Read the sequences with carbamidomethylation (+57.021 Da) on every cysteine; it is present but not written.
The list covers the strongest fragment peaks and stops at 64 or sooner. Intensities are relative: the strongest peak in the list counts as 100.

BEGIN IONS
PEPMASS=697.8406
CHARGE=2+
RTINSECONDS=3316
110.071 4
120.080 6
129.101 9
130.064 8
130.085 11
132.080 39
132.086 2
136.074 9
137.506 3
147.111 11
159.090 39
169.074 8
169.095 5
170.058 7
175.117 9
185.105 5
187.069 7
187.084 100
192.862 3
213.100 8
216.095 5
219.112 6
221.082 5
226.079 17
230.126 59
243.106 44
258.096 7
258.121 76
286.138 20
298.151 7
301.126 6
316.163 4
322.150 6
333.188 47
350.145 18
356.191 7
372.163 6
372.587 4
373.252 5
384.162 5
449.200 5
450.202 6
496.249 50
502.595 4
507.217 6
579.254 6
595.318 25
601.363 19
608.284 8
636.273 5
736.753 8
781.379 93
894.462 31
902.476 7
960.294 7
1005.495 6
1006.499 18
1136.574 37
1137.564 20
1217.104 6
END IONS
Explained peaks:
y1 +K: 147.111
y2 +W: 333.188
y3 +Y: 496.249
y4 +V: 595.318
y6 +GE: 781.379
y7 +L: 894.462
b2 +AW: 258.121
b3 +N: 372.163
y1-H2O: 129.101
y1-NH3: 130.085
y2-NH3: 316.163
y8-NH3: 1005.495
a2: 230.126
int(GE): 187.069
int(NQ): 243.106
int(GEV): 286.138
int(WN): 301.126
int(YW-CO): 322.150
int(YW): 350.145
int(NQL): 356.191
int(GEVY): 449.200
Y immonium: 136.074
W immonium: 159.090
y8-NH3 isotope: 1006.499
Rank 1: AWNQLGEVYWK selected as M+1
Assignment confidence: likely, 70%
Close rivals: AWNQ[+0.9840]LGEVYWK (unlikely, 15%)
Protein: Tetratricopeptide repeat protein 5 (TTC5, Q8N0Z6); Protein positions: 105-115; Species: Homo sapiens

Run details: The sample was taken from Homo sapiens. Peptide fragmentation: HCD.